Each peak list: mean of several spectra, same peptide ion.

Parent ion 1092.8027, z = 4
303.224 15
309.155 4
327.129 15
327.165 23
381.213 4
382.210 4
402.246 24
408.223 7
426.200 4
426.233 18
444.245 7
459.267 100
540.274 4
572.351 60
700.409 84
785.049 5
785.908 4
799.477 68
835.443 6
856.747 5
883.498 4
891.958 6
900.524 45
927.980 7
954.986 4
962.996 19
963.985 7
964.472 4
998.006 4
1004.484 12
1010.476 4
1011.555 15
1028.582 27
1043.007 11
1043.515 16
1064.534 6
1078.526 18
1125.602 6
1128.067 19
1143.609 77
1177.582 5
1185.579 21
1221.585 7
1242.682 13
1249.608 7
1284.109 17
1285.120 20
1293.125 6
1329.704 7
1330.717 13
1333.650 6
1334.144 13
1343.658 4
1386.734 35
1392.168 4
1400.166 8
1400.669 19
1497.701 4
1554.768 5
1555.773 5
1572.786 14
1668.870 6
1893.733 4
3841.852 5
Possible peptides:
1. ALAETTPTTVNGGTVHFKGEVVNAAC[Carbamidomethyl]AVDAGSVDQTVQLGQVR [90%]
Modifications: carbamidomethylation on C26 | Calculated mass: 4367.1816 Da | Share of listed intensity explained: 57% | Cleavages seen: 12 of 42
Assignments: 402.246 y3+, 459.267 y4+, 572.351 y5+, 700.409 y6+, 799.477 y7+, 900.524 y8+, 1028.582 y9+, 1143.609 y10+, 1242.682 y11+, 1329.704 y12+, 1386.734 y13+, 1572.786 y15+, 883.498 y8-NH3+, 1011.555 y9-NH3+, 1125.602 y10-H2O+, 1555.773 y15-NH3+

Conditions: Sampled organism(s): Escherichia coli. The fragmentation method was HCD.